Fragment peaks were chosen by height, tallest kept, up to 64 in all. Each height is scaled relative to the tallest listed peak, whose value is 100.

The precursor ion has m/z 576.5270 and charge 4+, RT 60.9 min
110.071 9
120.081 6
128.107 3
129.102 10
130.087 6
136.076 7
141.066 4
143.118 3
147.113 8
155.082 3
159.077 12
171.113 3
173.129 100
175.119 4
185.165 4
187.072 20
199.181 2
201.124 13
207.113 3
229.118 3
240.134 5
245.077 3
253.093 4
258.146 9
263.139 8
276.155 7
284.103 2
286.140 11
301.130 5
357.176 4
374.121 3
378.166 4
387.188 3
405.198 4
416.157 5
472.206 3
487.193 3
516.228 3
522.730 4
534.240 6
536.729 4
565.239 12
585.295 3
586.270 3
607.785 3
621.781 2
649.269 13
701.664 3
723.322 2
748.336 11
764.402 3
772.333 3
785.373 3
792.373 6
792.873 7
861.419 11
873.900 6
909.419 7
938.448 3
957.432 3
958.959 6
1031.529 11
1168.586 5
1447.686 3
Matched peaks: 173.129: a2, 187.072: int(GE), 201.124: b2, 649.269: y5, 159.077: int(GE-CO), 286.140: int(GEV), 1031.529: y9, 861.419: y7, 748.336: y6, 129.102: y1-H2O, 258.146: b3, 110.071: imm. H, 147.113: y1, 276.155: y2, 792.873: y13++ 13C, 136.076: imm. Y, 909.419: y15++, 534.240: y4, 792.373: y13++, 130.087: y1-NH3, 873.900: y14++, 958.959: y16++, 1168.586: y10, 301.130: int(YH), 240.134: b3-H2O, 416.157: int(YHD), 405.198: y3, 253.093: int(HD), 357.176: int(GEVA), 171.113: int(LG), 487.193: int(AYHD), 374.121: int(DEE), 387.188: b4, 245.077: int(DE), 516.228: y4-H2O, 143.118: int(LG-CO), 229.118: int(EV), 701.664: y18+++
Peptide: SLGEVAYHDYHGILVDEEEK 0.99
Calculated monoisotopic mass: 2302.0754 Da | Intensity explained: 78% | Species: Homo sapiens | Measured neutral mass: 2302.079 Da | Order taken from the database: S1-L2, H8-Y10, G12-I13

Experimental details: In terms of species, the sample is from Homo sapiens. Sample conditions: clinical group: histologically normal; time: adult; material: frontal cortex; extract: basic reversed-phase peptide fractionation; method: basic reversed-phase fractionation, LTQ Orbitrap Elite; fraction: 03. Fragmented using HCD.